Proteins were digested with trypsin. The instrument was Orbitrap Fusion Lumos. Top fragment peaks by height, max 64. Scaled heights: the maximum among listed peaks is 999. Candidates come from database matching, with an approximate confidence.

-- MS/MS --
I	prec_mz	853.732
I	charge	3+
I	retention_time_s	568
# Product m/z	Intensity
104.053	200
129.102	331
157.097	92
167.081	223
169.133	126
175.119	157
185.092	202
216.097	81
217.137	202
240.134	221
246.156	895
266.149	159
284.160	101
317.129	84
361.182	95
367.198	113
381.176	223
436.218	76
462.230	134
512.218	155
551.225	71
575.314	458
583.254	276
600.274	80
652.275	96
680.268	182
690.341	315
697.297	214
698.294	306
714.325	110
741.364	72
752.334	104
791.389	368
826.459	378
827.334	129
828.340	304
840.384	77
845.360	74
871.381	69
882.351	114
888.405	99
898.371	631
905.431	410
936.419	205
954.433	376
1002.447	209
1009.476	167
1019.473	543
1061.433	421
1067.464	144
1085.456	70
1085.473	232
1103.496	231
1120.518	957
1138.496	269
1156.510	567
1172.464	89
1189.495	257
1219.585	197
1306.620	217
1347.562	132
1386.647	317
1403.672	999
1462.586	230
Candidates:
- EKPGPEMANMAPSVTNNTDLTDAR - firm, 99%
Mods: none
Backbone bonds with an ion: 16 of 23
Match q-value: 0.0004
Residues whose order the peaks leave open: E1-A8
What each peak is:
1403.672 → y13
1120.518 → y10
246.156 → y2
1156.510 → b11
1019.473 → y9
575.314 → y5
905.431 → y8
954.433 → b9
791.389 → y7
1386.647 → y13-NH3
690.341 → y6
583.254 → internal PGPEMA
1138.496 → b11-H2O
1085.473 → b10
1103.496 → y10-NH3
381.176 → internal PGPE
167.081 → internal PS-H2O
240.134 → b2-H2O
1306.620 → y12
1002.447 → y9-NH3
936.419 → b9-H2O
185.092 → internal PS
104.053 → immonium M
1219.585 → y11
266.149 → internal PSV-H2O
175.119 → y1
512.218 → internal PGPEM
1067.464 → b10-H2O
462.230 → y4
752.334 → b7-NH3
284.160 → internal PSV
888.405 → y8-NH3
361.182 → y3
157.097 → internal PS-CO
317.129 → internal MAN
216.097 → internal TN
840.384 → b8